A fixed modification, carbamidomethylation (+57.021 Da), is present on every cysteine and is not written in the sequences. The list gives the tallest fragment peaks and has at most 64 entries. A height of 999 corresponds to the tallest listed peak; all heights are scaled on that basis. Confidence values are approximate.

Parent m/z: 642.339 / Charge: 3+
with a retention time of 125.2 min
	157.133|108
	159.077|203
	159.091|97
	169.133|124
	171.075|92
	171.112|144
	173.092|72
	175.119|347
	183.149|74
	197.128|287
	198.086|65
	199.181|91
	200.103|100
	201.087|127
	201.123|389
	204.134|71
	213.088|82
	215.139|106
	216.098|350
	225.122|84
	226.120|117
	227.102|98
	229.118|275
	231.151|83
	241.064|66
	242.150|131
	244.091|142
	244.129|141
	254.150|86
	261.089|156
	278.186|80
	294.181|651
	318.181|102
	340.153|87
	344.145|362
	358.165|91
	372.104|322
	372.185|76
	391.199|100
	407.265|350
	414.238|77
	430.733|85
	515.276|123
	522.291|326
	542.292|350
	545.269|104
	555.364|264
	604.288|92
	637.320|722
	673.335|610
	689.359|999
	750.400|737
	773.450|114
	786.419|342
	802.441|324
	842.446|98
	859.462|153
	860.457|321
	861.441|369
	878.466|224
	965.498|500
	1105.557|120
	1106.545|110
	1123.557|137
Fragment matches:
ion	m/z
internal-GT	159.077
internal-LG	171.112
internal-SQ-18	198.086
internal-LD-28	201.123
y3^2	204.134
internal-SQ	216.098
b2-18	226.120
b2-17	227.102
internal-LD	229.118
internal-QL	242.150
internal-DQ	244.091
b2	244.129
y2	294.181
internal-LGF	318.181
internal-LDD	344.145
b3	372.185
y3	407.265
y7-18^2	430.733
b10-18^2	515.276
y4	522.291
b5	542.292
y5	637.320
b6	689.359
y6	750.400
b7	802.441
b8-17	842.446
b8	859.462
y7-18	860.457
y7-17	861.441
y7	878.466
y8	965.498
y10-18	1105.557
y10-17	1106.545
y10	1123.557
Candidate sequences:
1) KDQLGFLGTSQLDDLFK (confidence 99%)
PTMs: none | Chemical formula: C87H137N21O28 | Theoretical neutral mass: 1923.9942 Da | Share of listed intensity explained: 68% | Cleavages seen: 13 of 16 | From protein: ABC-three component systems C-terminal domain-containing protein (SPO1234, Q5LU24)

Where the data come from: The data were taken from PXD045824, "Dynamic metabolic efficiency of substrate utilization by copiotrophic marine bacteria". Species in the dataset: Alteromonas macleodii and Ruegeria pomeroyi DSS-3. Conditions of this sample: strain: DSS-3; material: cells; medium: acetate. Protease for the digest: trypsin. Spectra from Orbitrap Fusion.